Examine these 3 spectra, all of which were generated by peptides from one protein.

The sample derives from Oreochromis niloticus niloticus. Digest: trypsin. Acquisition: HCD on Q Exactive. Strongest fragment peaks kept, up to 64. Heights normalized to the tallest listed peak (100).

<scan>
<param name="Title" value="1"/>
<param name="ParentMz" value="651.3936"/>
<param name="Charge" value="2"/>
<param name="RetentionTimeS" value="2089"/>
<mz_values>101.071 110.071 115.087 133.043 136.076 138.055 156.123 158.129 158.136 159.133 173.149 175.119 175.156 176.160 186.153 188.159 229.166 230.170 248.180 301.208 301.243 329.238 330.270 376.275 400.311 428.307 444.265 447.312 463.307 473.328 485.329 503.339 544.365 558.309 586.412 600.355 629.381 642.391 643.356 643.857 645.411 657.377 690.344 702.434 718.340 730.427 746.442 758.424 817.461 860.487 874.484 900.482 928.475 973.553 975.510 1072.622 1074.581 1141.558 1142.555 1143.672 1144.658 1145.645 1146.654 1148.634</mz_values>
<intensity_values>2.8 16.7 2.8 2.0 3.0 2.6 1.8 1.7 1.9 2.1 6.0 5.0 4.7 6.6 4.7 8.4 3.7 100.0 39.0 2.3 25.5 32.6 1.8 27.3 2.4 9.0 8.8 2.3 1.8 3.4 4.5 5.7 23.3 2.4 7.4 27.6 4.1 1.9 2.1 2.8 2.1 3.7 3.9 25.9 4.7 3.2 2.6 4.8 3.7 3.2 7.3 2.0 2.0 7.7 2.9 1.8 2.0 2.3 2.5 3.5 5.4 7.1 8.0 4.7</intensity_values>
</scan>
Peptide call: [+229.1629]-VVGN[+0.9840]GTPAK[+229.1629] (0.99)
Fragment ions: 230.170 is tag ion | 329.238 is b1 | 600.355 is b4 | 376.275 is y1 | 702.434 is y5 | 301.243 is a1 | 544.365 is y3 | 428.307 is b2 | 973.553 is y8 | 874.484 is y7 | 758.424 is b6 | 485.329 is b3 | 629.381 is a5 | 817.461 is y6 | 657.377 is b5 | 730.427 is a6 | 400.311 is a2 | 447.312 is y2 | 645.411 is y4 | 642.391 is precursor-H2O++

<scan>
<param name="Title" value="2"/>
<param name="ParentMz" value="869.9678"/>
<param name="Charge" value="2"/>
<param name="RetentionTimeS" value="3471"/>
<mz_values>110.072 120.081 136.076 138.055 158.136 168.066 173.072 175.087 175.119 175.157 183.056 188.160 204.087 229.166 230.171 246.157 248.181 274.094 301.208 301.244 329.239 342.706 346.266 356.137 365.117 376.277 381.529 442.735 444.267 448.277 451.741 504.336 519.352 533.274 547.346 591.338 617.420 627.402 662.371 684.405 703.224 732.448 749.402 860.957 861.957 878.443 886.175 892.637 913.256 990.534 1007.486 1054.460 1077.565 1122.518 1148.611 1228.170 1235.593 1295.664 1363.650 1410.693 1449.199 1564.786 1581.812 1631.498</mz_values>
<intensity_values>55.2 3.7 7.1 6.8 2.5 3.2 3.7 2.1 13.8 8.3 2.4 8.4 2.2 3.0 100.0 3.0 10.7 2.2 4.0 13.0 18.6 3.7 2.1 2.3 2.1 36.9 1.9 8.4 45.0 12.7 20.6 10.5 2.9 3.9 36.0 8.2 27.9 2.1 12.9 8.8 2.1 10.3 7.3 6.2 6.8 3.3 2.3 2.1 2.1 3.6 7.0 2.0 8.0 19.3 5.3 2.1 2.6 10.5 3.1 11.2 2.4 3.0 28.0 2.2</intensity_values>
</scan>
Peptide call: [+229.1629]-VDFASEEDLQK[+229.1629] (0.99)
Fragment ions: 230.171 is tag ion | 444.267 is b2 | 376.277 is y1 | 617.420 is y3 | 1122.518 is b8 | 329.239 is b1 | 301.244 is a1 | 662.371 is b4 | 1410.693 is y10 | 1295.664 is y9 | 504.336 is y2 | 732.448 is y4 | 591.338 is b3 | 1077.565 is y7 | 749.402 is b5 | 1007.486 is b7 | 860.957 is precursor-H2O++ | 1148.611 is y8 | 120.081 is immonium F | 990.534 is y6 | 878.443 is b6 | 1363.650 is b10 | 1235.593 is b9

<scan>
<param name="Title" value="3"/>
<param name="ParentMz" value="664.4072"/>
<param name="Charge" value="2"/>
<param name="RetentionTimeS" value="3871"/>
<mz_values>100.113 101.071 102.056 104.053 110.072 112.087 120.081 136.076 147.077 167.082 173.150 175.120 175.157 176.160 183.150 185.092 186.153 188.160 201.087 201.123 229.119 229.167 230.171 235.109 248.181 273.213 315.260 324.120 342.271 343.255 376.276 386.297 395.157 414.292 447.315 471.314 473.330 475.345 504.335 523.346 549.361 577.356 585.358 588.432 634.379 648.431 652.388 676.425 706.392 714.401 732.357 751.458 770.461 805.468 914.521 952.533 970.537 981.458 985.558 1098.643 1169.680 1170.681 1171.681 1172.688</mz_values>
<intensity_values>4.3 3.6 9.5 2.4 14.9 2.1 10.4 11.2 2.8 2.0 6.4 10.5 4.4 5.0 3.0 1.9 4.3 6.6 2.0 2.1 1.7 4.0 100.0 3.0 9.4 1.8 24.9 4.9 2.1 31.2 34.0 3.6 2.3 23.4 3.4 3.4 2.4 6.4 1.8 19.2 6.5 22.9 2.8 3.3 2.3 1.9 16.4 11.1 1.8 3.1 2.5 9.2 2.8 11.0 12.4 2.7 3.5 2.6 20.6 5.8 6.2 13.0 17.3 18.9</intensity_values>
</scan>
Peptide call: [+229.1629]-IAYVEFK[+229.1629] (0.99)
Fragment ions: 230.171 is tag ion | 376.276 is y1 | 343.255 is b1 | 315.260 is a1 | 414.292 is b2 | 577.356 is b3 | 985.558 is y6 | 523.346 is y2 | 652.388 is y3 | 914.521 is y5 | 136.076 is immonium Y | 676.425 is b4 | 805.468 is b5 | 120.081 is immonium F | 102.056 is immonium E | 751.458 is y4 | 549.361 is a3 | 386.297 is a2 | 235.109 is AY internal | 952.533 is b6 | 634.379 is y3-H2O | 201.123 is VE-CO internal | 648.431 is a4 | 229.119 is VE internal

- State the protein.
  Nucleolin (ncl, I3K3Q2).

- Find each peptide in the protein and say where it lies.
  VVGNGTPAK (58-66), VDFASEEDLQK (330-340), IAYVEFK (414-420).

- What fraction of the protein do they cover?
  27 of 703 residues (4%).